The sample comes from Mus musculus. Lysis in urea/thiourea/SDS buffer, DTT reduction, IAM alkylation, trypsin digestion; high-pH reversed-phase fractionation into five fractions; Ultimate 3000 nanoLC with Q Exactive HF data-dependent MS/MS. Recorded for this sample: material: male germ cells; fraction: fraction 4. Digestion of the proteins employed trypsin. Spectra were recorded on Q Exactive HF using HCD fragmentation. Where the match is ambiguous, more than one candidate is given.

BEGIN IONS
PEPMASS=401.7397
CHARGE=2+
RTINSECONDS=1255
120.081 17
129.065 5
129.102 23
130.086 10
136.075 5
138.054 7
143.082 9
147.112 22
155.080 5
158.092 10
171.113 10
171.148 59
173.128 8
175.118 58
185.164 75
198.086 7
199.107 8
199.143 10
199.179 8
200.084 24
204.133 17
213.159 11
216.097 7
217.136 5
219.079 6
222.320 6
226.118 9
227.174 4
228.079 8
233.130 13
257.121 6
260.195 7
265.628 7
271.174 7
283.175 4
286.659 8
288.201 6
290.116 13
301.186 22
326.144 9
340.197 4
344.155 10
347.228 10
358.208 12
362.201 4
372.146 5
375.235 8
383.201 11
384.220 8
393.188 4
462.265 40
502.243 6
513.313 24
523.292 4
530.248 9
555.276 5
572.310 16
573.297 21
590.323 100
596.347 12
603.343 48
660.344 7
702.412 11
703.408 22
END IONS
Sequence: VIQSSLR
Confidence: 99%
Elemental formula: C34H63N11O11; Share of listed intensity explained: 43%; Bond coverage: 6 of 6; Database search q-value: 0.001; Protein: Scm-like with four MBT domains protein 2 (Sfmbt2, Q5DTW2); Residues: 671-677
Identified fragments:
  158.092 y_1-NH3
  175.118 y_1
  185.164 a_2
  198.086 int(QS-H2O)
  213.159 b_2
  216.097 int(QS)
  271.174 y_2-NH3
  286.659 y_5-H2O 2+
  288.201 y_2
  358.208 y_3-NH3
  375.235 y_3
  462.265 y_4
  572.310 y_5-H2O
  573.297 y_5-NH3
  590.323 y_5
  703.408 y_6